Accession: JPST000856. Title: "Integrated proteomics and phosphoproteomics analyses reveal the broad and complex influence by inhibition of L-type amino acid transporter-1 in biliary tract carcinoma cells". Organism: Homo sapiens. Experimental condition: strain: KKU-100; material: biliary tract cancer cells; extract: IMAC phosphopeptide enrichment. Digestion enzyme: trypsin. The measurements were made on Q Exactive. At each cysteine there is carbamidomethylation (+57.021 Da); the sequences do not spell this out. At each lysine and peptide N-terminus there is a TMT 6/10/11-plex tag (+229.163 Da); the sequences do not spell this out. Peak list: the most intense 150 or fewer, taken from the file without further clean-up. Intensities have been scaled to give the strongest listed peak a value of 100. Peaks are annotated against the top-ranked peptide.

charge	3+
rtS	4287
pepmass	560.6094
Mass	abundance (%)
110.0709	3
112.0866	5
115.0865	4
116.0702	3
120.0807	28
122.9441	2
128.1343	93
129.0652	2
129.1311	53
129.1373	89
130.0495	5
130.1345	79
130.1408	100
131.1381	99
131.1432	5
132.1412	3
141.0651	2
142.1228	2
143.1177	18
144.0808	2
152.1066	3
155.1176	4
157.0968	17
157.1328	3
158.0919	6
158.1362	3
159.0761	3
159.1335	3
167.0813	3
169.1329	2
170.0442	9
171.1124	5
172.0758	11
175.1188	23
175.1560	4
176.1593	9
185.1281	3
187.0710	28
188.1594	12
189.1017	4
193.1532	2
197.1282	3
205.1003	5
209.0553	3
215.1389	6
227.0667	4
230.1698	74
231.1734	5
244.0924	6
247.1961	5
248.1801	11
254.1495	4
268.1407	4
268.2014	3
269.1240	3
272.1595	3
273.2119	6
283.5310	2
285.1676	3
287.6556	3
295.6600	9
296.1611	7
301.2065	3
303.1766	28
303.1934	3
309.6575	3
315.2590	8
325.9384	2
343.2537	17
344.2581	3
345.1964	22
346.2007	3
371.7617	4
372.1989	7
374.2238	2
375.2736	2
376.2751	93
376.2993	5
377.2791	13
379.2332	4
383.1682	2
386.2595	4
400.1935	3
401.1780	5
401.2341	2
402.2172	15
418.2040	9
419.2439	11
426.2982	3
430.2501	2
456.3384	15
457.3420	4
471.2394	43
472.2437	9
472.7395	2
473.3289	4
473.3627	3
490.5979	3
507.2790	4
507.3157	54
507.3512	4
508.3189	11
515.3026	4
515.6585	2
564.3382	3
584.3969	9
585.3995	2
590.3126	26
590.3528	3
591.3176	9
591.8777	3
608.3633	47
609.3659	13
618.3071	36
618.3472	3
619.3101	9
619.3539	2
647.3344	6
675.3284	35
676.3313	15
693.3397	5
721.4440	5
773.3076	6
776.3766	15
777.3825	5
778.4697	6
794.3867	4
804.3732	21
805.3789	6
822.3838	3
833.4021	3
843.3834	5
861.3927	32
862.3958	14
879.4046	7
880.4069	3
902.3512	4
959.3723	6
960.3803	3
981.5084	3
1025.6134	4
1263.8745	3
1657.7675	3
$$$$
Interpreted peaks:
376.2751,y1
507.3157,y2
608.3633,y3
721.4440,y4
778.4697,y5
345.1964,b1
402.2172,b2
773.3076,b5
902.3512,b6
959.3723,b7
590.3528,y3-H2O
471.2394,b3-H3PO4
618.3071,b4-H3PO4
675.3284,b5-H3PO4
804.3732,b6-H3PO4
861.3927,b7-H3PO4
374.2238,a2
143.1177,int GL-CO
159.0761,int GE-CO
171.1124,int GL
187.0710,int GE
197.1282,int LT-H2O
215.1389,int LT
244.0924,int GEG
254.1495,int GLT-H2O
272.1595,int GLT
120.0807,imm F
230.1698,tag ion
128.1343,reporter ion
129.1311,reporter ion
129.1373,reporter ion
130.1345,reporter ion
130.1408,reporter ion
131.1381,reporter ion
131.1432,reporter ion
132.1412,reporter ion isotope
231.1734,tag ion isotope
346.2007,b1 isotope
377.2791,y1 isotope
472.2437,b3-H3PO4 isotope
508.3189,y2 isotope
609.3659,y3 isotope
619.3101,b4-H3PO4 isotope
676.3313,b5-H3PO4 isotope
805.3789,b6-H3PO4 isotope
862.3958,b7-H3PO4 isotope
960.3803,b7 isotope
ID: DGS(+79.97)FGEGLTMK
Confidence: 99%
Modified residues: phosphorylation on S3
Chemical formula: C64[13C]8H117N14[15N]2O25PS
Protein's organism: Homo sapiens
Residues the ladder does not order: S3-G5